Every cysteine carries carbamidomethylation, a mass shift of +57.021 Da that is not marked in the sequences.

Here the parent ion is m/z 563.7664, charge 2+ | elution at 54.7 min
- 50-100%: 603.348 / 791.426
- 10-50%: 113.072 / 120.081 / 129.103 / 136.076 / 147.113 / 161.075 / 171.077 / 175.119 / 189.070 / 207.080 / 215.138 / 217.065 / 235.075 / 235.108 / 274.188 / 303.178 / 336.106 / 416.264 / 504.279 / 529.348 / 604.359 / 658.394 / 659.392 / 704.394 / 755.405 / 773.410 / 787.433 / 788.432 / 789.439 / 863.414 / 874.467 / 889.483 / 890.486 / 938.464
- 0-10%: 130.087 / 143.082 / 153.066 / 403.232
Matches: {"GMM[+15.9949]STVTEVR": "99%"}
Mods: oxidation on M3
Theoretical neutral mass: 1125.5158 Da
Bond coverage: 8 of 9
Protein: Proteasome adapter and scaffold protein ECM29 (ECPAS, Q5VYK3)
Protein's organism: Homo sapiens
Observed mass: 1125.518 Da
Residues whose order the peaks leave open: G1-M2
Peaks accounted for: 161.075 [a2] | 175.119 [y1] | 189.070 [b2] | 207.080 [internal M[+15.9949]S-CO] | 217.065 [internal M[+15.9949]S-H2O] | 235.075 [internal M[+15.9949]S] | 274.188 [y2] | 336.106 [b3] | 403.232 [y3] | 504.279 [y4] | 603.348 [y5] | 704.394 [y6] | 773.410 [y7-H2O] | 791.426 [y7] | 874.467 [y8-CH4SO] | 938.464 [y8]

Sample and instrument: The sample is from Homo sapiens. Conditions of this sample: strain: HEK293T; material: cells; method: Q Exactive, data-dependent MS/MS. Enzyme: trypsin. Fragmentation by HCD.